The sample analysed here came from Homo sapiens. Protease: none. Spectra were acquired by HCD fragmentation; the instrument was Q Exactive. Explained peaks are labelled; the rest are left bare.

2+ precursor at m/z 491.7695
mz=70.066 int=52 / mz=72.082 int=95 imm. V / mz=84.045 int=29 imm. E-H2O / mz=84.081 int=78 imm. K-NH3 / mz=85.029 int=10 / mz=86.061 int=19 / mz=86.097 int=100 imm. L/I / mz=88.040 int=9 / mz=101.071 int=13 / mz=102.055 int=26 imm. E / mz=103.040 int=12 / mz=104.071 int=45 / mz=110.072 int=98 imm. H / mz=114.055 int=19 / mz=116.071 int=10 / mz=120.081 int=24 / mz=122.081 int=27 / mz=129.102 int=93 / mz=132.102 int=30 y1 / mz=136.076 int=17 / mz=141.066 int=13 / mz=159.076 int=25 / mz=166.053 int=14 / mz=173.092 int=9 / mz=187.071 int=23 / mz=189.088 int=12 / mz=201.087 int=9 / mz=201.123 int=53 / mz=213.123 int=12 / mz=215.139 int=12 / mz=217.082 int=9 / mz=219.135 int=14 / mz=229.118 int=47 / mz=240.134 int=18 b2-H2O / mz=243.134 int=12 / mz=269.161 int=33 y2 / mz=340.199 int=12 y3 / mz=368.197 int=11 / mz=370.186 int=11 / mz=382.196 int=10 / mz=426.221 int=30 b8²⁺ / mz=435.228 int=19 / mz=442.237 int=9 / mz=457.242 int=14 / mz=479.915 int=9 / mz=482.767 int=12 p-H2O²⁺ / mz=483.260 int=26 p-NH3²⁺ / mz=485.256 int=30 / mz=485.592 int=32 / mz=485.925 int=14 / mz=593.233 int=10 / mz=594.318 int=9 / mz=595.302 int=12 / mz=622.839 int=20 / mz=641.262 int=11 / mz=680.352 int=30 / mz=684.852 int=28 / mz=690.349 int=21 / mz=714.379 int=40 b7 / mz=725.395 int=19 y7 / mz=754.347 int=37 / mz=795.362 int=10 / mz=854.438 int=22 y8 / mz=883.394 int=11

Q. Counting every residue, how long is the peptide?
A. 9 amino acid residues.

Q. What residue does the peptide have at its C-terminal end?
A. Leucine or isoleucine, L/I.

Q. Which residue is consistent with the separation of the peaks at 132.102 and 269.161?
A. The step is 137.059; histidine (H) has residue mass 137.059 and matches it.

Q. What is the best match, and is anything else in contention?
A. KENATVAHL - 99%

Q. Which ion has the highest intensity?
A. Ion imm. L/I is the peak at m/z 86.097: the immonium ion of leucine or isoleucine.

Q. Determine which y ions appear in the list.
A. y1, y2, y3, y7 and y8.